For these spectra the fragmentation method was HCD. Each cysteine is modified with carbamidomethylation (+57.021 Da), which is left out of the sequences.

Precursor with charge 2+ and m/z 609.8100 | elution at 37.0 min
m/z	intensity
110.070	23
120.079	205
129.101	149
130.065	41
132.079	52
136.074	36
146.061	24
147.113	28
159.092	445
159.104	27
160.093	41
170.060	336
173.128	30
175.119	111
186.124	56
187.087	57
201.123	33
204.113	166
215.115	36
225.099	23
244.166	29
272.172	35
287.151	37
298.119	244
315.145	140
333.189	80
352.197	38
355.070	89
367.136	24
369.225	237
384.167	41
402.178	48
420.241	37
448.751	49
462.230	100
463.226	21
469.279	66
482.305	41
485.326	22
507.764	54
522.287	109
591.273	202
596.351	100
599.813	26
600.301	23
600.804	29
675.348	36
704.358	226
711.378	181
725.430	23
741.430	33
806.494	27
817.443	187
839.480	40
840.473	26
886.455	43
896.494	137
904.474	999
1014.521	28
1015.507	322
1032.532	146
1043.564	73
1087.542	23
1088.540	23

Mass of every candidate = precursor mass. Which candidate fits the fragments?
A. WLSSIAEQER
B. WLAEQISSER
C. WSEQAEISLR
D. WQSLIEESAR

Answer D: WQSLIEESAR.

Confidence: secure, 99%
Explained peaks: imm W 159.092, internal SL-28 173.128, y1 175.119, internal SL 201.123, a2 287.151, b2-17 298.119, b2 315.145, y3 333.189, b3-18 384.167, b3 402.178, y4 462.230, y9-18^2 507.764, y5 591.273, precursor-18^2 600.804, y6 704.358, y7 817.443, y8-18 886.455, y8 904.474, y9-18 1014.521, y9-17 1015.507, y9 1032.532